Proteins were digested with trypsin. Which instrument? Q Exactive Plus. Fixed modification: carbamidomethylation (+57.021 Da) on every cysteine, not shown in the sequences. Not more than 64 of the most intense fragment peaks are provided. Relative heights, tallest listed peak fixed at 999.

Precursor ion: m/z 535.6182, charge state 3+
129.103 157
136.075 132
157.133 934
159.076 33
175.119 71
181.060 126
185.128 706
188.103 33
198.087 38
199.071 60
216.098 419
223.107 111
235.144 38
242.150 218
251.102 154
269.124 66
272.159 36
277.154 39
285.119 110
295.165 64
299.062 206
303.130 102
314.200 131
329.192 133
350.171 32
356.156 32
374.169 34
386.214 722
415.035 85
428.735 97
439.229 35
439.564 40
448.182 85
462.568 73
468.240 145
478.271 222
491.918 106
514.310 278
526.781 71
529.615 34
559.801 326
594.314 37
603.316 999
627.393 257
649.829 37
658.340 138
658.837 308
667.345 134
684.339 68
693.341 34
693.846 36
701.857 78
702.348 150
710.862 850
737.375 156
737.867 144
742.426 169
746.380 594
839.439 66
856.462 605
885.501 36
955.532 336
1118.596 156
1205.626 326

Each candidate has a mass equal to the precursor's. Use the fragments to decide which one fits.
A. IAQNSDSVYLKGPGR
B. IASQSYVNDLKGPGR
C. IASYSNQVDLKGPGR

B, peptide IASQSYVNDLKGPGR. Compare the matched b and y ions: 9 for A, 20 for B and 12 for C.

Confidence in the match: 99%
Peak labels: y11++ (603.316); a2 (157.133); y13++ (710.862); y4 (386.214); b2 (185.128); y8 (856.462); y14++ (746.380); internal-SQ (216.098); y9 (955.532); y10++ (559.801); y11 (1205.626); y12-NH3++ (658.837); y5 (514.310); y6 (627.393); y9++ (478.271); y7 (742.426); y14-H2O++ (737.375); y10 (1118.596); internal-SY (251.102); y13-NH3++ (702.348); y14-NH3++ (737.867); y12-H2O++ (658.340); y12++ (667.345); y3 (329.192); Y immonium (136.075); y6++ (314.200); internal-SY-CO (223.107); internal-SQS-H2O (285.119); internal-SQS (303.130); y8++ (428.735); y13-H2O++ (701.857); y1 (175.119); y8-NH3 (839.439); internal-SQ-H2O (198.087); y11-H2O++ (594.314); b3 (272.159); internal-ASQS (374.169); p-H2O+++ (529.615); internal-AS (159.076); internal-SQ-CO (188.103); internal-SYV (350.171)